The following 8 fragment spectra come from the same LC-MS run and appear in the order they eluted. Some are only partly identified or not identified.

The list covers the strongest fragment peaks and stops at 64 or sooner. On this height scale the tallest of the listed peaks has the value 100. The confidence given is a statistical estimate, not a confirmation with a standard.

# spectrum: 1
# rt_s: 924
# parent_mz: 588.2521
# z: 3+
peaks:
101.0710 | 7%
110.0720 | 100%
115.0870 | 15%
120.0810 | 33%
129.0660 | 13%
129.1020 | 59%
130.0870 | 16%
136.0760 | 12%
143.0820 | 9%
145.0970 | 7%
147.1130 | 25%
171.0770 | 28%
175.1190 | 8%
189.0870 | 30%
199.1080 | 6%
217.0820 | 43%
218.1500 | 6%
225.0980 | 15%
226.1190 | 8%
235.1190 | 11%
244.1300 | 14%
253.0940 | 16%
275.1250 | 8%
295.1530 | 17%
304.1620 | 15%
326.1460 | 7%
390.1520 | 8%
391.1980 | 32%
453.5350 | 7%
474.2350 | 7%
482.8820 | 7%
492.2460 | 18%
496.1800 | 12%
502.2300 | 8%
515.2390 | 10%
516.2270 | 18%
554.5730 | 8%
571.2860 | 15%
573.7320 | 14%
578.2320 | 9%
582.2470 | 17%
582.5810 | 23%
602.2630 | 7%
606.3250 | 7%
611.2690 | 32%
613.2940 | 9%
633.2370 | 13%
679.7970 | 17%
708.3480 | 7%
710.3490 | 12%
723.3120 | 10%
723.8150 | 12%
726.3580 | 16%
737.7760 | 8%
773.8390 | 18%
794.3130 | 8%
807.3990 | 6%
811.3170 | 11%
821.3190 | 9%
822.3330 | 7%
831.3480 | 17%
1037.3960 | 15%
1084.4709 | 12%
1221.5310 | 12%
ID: TDTSHHDQDHPTFN[Ammonia-loss]K
ID confidence: moderate, 75%
Annotated peaks: y1 (147.1130), y2 (244.1300), y3 (391.1980), y4 (492.2460), y5 2+ (295.1530), y6 (726.3580), y9 (1084.4709), y10 (1221.5310), y10 2+ (611.2690), y11 2+ (679.7970), y12 2+ (723.3120), y13 2+ (773.8390), y13 3+ (516.2270), y14 2+ (831.3480), y14 3+ (554.5730), b2 (217.0820), b7 (794.3130), b9 (1037.3960), y1-H2O (129.1020), y1-NH3 (130.0870), y2-H2O (226.1190), y4-H2O (474.2350), y5-H2O (571.2860), y6-H2O (708.3480), y10-H2O 2+ (602.2630), a2 (189.0870), prec-H2O 3+ (582.2470), prec-NH3 3+ (582.5810), int. PT (199.1080), int. SH (225.0980), int. HP (235.1190), int. HD (253.0940), int. HH (275.1250), int. TSH (326.1460), int. HHD (390.1520), int. HDQD (496.1800), imm. Q (101.0710), imm. H (110.0720), imm. F (120.0810), y12 2+ isotope (723.8150)

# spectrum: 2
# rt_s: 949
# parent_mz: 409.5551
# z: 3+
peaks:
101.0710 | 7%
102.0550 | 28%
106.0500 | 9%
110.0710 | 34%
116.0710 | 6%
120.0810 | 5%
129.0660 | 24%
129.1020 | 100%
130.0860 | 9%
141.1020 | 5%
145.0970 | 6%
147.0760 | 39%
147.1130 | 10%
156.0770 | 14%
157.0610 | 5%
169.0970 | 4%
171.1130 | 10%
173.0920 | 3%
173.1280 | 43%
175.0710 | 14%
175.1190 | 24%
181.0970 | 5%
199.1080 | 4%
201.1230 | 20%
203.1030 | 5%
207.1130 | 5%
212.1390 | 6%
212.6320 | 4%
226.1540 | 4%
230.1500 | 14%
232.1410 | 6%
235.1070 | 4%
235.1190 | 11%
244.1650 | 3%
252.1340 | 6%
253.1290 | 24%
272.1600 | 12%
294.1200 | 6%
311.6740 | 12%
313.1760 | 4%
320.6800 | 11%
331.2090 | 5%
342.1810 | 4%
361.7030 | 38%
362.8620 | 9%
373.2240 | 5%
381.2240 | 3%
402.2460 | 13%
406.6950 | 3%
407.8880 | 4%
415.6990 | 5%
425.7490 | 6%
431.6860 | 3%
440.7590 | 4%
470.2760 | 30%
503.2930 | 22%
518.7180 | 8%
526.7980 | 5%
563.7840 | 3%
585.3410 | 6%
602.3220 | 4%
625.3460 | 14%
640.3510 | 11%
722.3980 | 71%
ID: SSTTKPPFKPH
ID confidence: very high, 99%
Mods: none
Annotated peaks: y1 (156.0770), y2 (253.1290), y3 (381.2240), y5 (625.3460), y5 2+ (313.1760), y6 (722.3980), y6 2+ (361.7030), y7 2+ (425.7490), y9 2+ (526.7980), b2 (175.0710), y2-H2O (235.1190), b2-H2O (157.0610), a2 (147.0760), int. PPF (342.1810), int. PFK (373.2240), int. KPPF (470.2760), imm. H (110.0710), imm. F (120.0810)

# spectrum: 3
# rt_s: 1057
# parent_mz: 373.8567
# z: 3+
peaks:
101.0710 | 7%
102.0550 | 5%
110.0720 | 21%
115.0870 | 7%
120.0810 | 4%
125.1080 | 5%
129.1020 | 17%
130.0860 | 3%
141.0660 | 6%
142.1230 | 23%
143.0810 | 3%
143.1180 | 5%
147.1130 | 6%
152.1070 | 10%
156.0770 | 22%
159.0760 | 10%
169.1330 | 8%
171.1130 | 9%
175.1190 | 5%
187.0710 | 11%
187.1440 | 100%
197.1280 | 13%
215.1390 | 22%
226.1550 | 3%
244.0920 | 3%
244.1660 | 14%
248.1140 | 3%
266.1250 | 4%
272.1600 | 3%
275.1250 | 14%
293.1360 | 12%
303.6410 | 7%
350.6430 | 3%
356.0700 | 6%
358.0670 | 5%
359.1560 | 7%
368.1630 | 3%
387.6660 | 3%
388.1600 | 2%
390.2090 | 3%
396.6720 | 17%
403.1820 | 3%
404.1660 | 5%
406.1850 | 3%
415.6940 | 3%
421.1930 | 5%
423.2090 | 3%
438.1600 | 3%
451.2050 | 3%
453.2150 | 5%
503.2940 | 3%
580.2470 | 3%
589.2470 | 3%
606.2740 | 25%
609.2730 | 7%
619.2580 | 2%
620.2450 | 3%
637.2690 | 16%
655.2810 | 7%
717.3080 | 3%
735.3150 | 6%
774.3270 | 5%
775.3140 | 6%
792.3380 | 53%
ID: LTIGEGQQHH
ID confidence: very high, 99%
Mods: none
Annotated peaks: y1 (156.0770), y2 (293.1360), y3 (421.1930), y5 (606.2740), y5 2+ (303.6410), y6 (735.3150), y6 2+ (368.1630), y7 (792.3380), y7 2+ (396.6720), y8 2+ (453.2150), b2 (215.1390), y2-H2O (275.1250), y3-H2O (403.1820), y3-NH3 (404.1660), y5-NH3 (589.2470), y6-H2O (717.3080), y6-H2O 2+ (359.1560), y7-H2O (774.3270), y7-NH3 (775.3140), y7-H2O 2+ (387.6660), y7-NH3 2+ (388.1600), b2-H2O (197.1280), a2 (187.1440), int. IG-CO (143.1180), int. GE-CO (159.0760), int. IG (171.1130), int. GE (187.0710), int. GEG (244.0920), int. QH (266.1250), int. TIG (272.1600), int. GQQH (451.2050), imm. Q (101.0710), imm. E (102.0550), imm. H (110.0720)

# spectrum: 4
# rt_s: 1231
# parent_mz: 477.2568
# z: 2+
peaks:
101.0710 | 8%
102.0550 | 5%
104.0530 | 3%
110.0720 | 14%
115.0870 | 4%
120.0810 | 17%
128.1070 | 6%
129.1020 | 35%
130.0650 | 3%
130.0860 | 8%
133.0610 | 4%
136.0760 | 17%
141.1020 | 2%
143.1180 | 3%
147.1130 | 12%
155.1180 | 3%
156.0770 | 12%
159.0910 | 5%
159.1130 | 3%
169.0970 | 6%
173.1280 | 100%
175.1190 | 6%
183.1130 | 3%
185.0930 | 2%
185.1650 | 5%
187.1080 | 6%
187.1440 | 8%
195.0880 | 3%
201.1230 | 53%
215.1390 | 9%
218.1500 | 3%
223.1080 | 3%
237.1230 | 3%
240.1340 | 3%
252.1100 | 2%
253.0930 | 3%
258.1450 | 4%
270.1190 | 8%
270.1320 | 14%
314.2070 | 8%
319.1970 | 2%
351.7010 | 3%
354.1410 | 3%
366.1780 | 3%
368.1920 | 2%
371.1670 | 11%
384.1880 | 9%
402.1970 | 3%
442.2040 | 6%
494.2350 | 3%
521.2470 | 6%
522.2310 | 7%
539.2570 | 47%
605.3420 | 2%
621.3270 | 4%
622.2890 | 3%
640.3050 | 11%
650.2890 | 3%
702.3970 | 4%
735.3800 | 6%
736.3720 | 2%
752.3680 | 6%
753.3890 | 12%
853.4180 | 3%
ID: TVLTPATNH
ID confidence: very high, 99%
Mods: none
Annotated peaks: y1 (156.0770), y2 (270.1190), y3 (371.1670), y4 (442.2040), y5 (539.2570), y5 2+ (270.1320), y6 (640.3050), y7 (753.3890), b2 (201.1230), b3 (314.2070), y2-H2O (252.1100), y2-NH3 (253.0930), y3-NH3 (354.1410), y5-H2O (521.2470), y5-NH3 (522.2310), y6-H2O (622.2890), y7-H2O (735.3800), y7-H2O 2+ (368.1920), b2-H2O (183.1130), a2 (173.1280), int. PA-CO (141.1020), int. PA (169.0970), int. LT-CO (187.1440), int. LT (215.1390), int. PATN (384.1880), imm. H (110.0720)

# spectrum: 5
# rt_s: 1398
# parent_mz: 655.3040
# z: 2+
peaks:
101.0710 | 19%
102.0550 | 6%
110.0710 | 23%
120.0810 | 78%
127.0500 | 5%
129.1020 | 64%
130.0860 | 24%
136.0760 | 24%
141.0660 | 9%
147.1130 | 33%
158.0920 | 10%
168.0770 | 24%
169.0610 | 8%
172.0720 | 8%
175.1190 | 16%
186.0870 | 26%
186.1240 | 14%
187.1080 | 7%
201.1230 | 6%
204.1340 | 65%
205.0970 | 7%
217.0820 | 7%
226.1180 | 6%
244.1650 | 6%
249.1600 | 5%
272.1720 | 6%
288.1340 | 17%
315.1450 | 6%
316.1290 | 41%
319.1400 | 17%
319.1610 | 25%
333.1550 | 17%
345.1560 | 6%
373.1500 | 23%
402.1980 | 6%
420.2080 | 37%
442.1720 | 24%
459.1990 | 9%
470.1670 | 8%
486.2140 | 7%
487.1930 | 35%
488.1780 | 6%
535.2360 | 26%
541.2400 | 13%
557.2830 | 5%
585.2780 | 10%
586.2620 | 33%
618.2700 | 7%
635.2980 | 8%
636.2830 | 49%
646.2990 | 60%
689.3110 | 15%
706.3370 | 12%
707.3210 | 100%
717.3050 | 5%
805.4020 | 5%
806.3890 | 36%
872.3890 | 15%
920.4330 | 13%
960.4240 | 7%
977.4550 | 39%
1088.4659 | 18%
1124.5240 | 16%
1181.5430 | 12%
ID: QGFGNVATN[Deamidated]TDGK
ID confidence: very high, 99%
Mods: deamidation on N9
Annotated peaks: y1 (147.1130), y2 (204.1340), y3 (319.1610), y4 (420.2080), y5 (535.2360), y6 (636.2830), y7 (707.3210), y8 (806.3890), y9 (920.4330), y10 (977.4550), y11 (1124.5240), y12 (1181.5430), b2 (186.0870), b3 (333.1550), y1-H2O (129.1020), y1-NH3 (130.0860), y2-H2O (186.1240), y2-NH3 (187.1080), y4-H2O (402.1980), y6-H2O (618.2700), y7-H2O (689.3110), y7-H2O 2+ (345.1560), y10-NH3 (960.4240), b2-H2O (168.0770), b2-NH3 (169.0610), b3-H2O (315.1450), b3-NH3 (316.1290), b4-NH3 (373.1500), b5-H2O (486.2140), b5-NH3 (487.1930), b6-H2O (585.2780), b6-NH3 (586.2620), b9-H2O (872.3890), b11-H2O (1088.4659), a1 (101.0710), a2 (158.0920), prec-H2O 2+ (646.2990), int. GN (172.0720), int. GF (205.0970), int. TN[Deamidated] (217.0820), int. FGN (319.1400), imm. F (120.0810)

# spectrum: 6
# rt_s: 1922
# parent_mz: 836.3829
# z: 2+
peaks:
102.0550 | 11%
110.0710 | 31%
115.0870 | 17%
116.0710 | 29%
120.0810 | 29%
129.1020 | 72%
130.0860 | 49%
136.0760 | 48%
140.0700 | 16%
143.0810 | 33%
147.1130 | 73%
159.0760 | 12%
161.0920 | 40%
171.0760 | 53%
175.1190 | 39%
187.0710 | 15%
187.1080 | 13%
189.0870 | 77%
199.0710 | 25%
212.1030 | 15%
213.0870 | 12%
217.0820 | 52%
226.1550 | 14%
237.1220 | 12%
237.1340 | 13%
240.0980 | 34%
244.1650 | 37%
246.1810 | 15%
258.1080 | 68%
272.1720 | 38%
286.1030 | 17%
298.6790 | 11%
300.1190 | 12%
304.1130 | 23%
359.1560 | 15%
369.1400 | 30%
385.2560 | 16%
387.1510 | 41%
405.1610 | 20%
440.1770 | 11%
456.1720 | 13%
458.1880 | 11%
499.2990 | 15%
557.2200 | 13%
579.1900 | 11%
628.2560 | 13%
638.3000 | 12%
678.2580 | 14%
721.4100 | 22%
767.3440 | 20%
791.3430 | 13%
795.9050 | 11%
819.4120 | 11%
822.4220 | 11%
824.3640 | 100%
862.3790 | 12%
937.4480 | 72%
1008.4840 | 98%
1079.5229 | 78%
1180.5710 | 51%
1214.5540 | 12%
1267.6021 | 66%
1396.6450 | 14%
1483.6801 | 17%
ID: STSESTAALGC[Glutathione]LVK
ID confidence: high, 85%
Mods: glutathionylation on C11
Annotated peaks: y1 (147.1130), y2 (246.1810), y4 (767.3440), y5 (824.3640), y6 (937.4480), y7 (1008.4840), y8 (1079.5229), y9 (1180.5710), y10 (1267.6021), y11 (1396.6450), y12 (1483.6801), b2 (189.0870), b4 (405.1610), y1-H2O (129.1020), y1-NH3 (130.0860), b2-H2O (171.0760), b3-H2O (258.1080), b4-H2O (387.1510), a2 (161.0920), int. AA-CO (115.0870), int. AA (143.0810), int. SE-H2O (199.0710), int. SE (217.0820), int. SES-H2O (286.1030), int. SES (304.1130), int. LGC[Glutathione] (579.1900), int. GC[Glutathione]LV (678.2580), imm. E (102.0550)

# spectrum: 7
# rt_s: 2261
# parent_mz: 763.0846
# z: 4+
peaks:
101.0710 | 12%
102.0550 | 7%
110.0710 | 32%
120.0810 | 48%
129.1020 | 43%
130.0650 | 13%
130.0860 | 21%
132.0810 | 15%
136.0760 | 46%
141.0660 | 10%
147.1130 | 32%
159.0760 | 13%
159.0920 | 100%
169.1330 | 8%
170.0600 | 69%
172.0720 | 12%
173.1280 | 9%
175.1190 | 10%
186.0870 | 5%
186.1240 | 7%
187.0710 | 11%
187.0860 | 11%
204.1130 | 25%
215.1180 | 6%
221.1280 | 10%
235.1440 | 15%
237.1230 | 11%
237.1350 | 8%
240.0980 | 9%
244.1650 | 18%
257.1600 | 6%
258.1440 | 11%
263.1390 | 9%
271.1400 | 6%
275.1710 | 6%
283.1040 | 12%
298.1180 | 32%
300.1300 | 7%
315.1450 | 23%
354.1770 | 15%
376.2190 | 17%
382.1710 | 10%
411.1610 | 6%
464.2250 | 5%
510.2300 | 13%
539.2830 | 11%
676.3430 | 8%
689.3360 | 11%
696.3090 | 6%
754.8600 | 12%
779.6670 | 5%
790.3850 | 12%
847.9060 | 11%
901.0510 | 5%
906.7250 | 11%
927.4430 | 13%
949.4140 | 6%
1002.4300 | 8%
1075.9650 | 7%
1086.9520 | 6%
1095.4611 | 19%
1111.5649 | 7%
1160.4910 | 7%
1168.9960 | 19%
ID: WQQGNVFSC[Glutathione]SVMHEALHNHYTQK
ID confidence: high, 85%
Mods: glutathionylation on C9
Annotated peaks: y1 (147.1130), y2 (275.1710), y3 (376.2190), y4 (539.2830), y5 (676.3430), y6 (790.3850), y7 (927.4430), y7 2+ (464.2250), y9 (1111.5649), y11 2+ (689.3360), y12 2+ (754.8600), y14 2+ (847.9060), y16 2+ (1095.4611), y17 2+ (1168.9960), y17 3+ (779.6670), b2 (315.1450), y1-H2O (129.1020), y1-NH3 (130.0860), y2-H2O (257.1600), y2-NH3 (258.1440), y16-NH3 2+ (1086.9520), y17-NH3 2+ (1160.4910), b2-NH3 (298.1180), b6-NH3 (696.3090), int. GN (172.0720), int. QG (186.0870), int. GNV (271.1400), int. QGN (300.1300), imm. Q (101.0710), imm. E (102.0550), imm. H (110.0710), imm. F (120.0810), imm. Y (136.0760), imm. W (159.0920)

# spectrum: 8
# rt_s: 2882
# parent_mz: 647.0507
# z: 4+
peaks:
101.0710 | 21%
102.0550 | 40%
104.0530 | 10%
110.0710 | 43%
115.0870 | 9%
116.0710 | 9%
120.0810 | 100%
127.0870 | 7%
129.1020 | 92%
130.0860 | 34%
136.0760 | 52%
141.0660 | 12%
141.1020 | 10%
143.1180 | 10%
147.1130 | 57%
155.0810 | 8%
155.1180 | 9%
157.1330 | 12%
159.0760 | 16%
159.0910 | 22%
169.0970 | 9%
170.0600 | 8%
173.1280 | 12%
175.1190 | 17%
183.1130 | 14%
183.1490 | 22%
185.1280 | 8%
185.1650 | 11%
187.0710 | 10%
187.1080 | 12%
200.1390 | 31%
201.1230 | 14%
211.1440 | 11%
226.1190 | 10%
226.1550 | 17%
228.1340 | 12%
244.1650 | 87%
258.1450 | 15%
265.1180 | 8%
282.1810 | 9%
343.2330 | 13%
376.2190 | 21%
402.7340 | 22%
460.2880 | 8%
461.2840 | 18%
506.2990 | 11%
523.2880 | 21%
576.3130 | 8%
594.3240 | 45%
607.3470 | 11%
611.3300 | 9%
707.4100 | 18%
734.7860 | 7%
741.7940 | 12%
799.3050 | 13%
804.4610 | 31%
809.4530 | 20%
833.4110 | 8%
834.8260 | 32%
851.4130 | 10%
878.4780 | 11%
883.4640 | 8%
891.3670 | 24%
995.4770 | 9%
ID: KGDTFSC[Glutathione]MVGHEALPLAFTQK
ID confidence: very low, 35%
Annotated peaks: y1 (147.1130), y3 (376.2190), y4 (523.2880), y5 (594.3240), y6 (707.4100), y7 (804.4610), y7 2+ (402.7340), b11 2+ (734.7860), b12 2+ (799.3050), b13 2+ (834.8260), b14 2+ (891.3670), y1-H2O (129.1020), y1-NH3 (130.0860), y2-NH3 (258.1450), y5-H2O (576.3130), b2-NH3 (169.0970), int. ALP (282.1810), imm. Q (101.0710), imm. E (102.0550), imm. M (104.0530), imm. H (110.0710), imm. F (120.0810)

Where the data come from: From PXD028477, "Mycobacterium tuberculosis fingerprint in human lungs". Species listed for the study: Homo sapiens and Mycobacterium tuberculosis H37Rv. The sample: material: exhaled breath condensate; extract: total protein, trypsin digest. Proteins were proteolysed with trypsin. The instrument used was Q Exactive HF-X.